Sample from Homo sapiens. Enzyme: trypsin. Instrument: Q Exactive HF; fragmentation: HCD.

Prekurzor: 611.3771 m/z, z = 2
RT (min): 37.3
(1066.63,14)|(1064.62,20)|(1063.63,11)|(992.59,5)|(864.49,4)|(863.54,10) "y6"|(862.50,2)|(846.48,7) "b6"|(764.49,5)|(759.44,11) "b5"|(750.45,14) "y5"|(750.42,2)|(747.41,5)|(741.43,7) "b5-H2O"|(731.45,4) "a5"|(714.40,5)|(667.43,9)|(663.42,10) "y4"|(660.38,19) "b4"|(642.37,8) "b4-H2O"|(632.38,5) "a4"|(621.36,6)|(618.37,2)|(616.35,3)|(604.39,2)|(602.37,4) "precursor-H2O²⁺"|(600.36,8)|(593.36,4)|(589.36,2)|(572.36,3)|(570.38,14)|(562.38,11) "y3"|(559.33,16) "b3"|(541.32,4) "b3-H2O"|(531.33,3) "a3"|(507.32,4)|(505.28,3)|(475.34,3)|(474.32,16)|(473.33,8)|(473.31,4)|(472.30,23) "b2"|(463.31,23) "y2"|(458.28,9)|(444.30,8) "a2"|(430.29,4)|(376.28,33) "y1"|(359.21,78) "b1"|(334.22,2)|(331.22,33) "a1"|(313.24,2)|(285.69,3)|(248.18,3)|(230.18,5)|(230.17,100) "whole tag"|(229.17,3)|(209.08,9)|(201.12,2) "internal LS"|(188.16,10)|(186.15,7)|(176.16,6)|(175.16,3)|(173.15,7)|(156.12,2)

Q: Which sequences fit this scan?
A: (tmt)-ELSTVSK(tmt), near certain